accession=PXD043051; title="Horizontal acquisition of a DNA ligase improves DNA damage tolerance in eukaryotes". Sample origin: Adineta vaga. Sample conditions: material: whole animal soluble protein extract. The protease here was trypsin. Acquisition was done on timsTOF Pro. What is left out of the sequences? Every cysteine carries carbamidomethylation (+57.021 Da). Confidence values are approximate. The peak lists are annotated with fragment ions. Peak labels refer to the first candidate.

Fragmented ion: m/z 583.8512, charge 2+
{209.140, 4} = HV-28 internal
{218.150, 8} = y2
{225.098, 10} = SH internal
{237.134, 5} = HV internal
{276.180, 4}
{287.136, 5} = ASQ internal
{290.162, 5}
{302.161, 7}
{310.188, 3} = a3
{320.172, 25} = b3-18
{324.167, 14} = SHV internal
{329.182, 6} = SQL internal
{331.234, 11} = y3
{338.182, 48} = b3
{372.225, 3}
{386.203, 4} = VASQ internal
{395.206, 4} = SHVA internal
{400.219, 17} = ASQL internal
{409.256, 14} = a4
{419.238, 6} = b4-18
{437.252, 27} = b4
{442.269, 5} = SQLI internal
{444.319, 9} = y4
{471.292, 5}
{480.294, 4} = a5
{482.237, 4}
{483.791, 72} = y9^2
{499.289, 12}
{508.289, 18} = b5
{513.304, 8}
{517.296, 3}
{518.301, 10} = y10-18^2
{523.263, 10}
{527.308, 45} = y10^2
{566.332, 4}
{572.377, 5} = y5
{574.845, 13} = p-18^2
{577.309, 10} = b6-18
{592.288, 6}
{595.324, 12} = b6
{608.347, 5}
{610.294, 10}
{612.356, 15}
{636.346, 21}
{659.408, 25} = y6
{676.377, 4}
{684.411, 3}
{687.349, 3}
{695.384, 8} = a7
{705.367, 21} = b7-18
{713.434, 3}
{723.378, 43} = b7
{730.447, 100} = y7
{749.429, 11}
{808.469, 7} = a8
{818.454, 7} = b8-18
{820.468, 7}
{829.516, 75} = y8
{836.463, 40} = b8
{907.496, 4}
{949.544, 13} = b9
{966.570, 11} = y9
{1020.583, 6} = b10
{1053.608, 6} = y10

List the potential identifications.
LSHVASQLIAK (confidence 0.99)

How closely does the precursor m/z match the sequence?
By calculation the m/z is 583.8482, which means an error of +5.1 ppm.